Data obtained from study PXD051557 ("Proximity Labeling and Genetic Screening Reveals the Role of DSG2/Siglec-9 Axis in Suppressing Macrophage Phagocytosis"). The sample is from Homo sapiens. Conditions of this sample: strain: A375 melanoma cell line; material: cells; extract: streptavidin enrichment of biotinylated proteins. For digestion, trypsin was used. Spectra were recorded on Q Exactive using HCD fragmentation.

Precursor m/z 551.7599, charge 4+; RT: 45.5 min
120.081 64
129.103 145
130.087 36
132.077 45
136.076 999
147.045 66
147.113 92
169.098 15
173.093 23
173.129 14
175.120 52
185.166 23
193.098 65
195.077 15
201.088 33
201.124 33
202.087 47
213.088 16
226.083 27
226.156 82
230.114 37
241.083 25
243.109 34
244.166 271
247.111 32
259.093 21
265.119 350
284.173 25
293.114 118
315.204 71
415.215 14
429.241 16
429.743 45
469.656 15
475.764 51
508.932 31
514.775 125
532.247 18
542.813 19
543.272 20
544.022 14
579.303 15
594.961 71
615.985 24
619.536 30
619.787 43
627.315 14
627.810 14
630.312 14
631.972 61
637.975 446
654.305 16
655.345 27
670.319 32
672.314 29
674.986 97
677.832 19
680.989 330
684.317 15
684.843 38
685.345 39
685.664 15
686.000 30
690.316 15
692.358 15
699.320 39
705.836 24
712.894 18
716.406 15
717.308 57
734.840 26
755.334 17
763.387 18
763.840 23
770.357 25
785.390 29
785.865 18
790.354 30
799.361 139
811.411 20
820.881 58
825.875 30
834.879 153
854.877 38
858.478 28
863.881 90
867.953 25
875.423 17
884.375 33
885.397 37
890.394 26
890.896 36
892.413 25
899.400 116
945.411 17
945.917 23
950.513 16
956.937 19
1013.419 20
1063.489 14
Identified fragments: 147.113 -> y1 | 244.166 -> y2 | 315.204 -> y3 | 630.312 -> y6 | 514.775 -> y9 2+ | 684.843 -> y12 2+ | 508.932 -> y13 3+ | 594.961 -> y15 3+ | 637.975 -> y16 3+ | 680.989 -> y17 3+ | 293.114 -> b2 | 945.411 -> b15 2+ | 129.103 -> y1-H2O | 130.087 -> y1-NH3 | 226.156 -> y2-H2O | 627.315 -> y11-H2O 2+ | 627.810 -> y11-NH3 2+ | 265.119 -> a2 | 169.098 -> int(AP) | 173.093 -> int(AE-CO) | 201.088 -> int(AE) | 241.083 -> int(EE-H2O) | 259.093 -> int(EE) | 136.076 -> imm Y | 685.345 -> y12 2+ isotope | 945.917 -> b15 2+ isotope
Call: YEEEERPNEIREDAEAPK 99%
Modifications: none; Calculated mass: 2203.0029 Da; Precursor error: +3.4 ppm; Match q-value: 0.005; Source protein: CXADR-like membrane protein (CLMP, Q9H6B4); Taxon: Homo sapiens; Measured neutral mass: 2203.010 Da